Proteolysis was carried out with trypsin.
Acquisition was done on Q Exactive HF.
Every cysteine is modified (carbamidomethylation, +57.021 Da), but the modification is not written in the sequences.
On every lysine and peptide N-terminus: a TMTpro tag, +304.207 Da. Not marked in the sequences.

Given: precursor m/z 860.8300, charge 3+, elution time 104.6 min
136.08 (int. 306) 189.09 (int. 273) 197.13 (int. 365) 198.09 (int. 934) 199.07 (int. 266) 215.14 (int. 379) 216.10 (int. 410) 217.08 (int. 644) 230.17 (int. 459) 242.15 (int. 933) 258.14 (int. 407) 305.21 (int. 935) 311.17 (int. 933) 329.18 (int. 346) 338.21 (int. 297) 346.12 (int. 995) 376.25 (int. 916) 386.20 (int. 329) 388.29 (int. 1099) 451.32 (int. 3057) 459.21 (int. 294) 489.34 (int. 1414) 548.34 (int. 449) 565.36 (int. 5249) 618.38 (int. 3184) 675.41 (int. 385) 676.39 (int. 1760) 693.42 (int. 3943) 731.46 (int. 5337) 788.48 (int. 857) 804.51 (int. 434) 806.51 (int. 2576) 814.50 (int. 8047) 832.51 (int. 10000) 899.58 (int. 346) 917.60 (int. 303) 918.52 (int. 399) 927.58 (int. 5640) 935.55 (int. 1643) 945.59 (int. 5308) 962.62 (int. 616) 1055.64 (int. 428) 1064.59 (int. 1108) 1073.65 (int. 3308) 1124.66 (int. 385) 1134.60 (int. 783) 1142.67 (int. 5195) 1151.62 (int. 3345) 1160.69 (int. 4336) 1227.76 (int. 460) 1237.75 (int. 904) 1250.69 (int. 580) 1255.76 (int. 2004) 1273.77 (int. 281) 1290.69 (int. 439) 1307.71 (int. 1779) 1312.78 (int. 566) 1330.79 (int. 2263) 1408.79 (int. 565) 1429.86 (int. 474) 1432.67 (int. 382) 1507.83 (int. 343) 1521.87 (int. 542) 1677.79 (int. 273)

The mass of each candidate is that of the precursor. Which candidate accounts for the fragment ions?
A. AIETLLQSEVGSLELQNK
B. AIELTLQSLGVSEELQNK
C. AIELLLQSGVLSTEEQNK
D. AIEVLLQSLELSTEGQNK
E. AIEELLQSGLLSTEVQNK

The answer is B, AIELTLQSLGVSEELQNK.

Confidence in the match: 0.99
Ion assignments: 451.32 -> y1 | 565.36 -> y2 | 693.42 -> y3 | 806.51 -> y4 | 935.55 -> y5 | 1064.59 -> y6 | 1151.62 -> y7 | 1250.69 -> y8 | 1307.71 -> y9 | 1507.83 -> y11 | 376.25 -> b1 | 489.34 -> b2 | 618.38 -> b3 | 731.46 -> b4 | 832.51 -> b5 | 945.59 -> b6 | 1073.65 -> b7 | 1160.69 -> b8 | 1273.77 -> b9 | 1330.79 -> b10 | 1429.86 -> b11 | 548.34 -> y2-NH3 | 675.41 -> y3-H2O | 676.39 -> y3-NH3 | 918.52 -> y5-NH3 | 1134.60 -> y7-NH3 | 1290.69 -> y9-NH3 | 814.50 -> b5-H2O | 927.58 -> b6-H2O | 1055.64 -> b7-H2O | 1142.67 -> b8-H2O | 1255.76 -> b9-H2O | 1312.78 -> b10-H2O | 804.51 -> a5 | 917.60 -> a6 | 189.09 -> int. SE-CO | 197.13 -> int. LT-H2O | 198.09 -> int. QS-H2O | 199.07 -> int. SE-H2O | 215.14 -> int. LT | 216.10 -> int. QS | 217.08 -> int. SE | 242.15 -> int. LQ | 258.14 -> int. SLG | 311.17 -> int. LQS-H2O | 329.18 -> int. LQS | 346.12 -> int. SEE | 386.20 -> int. QSLG | 459.21 -> int. SEEL | 305.21 -> intact tag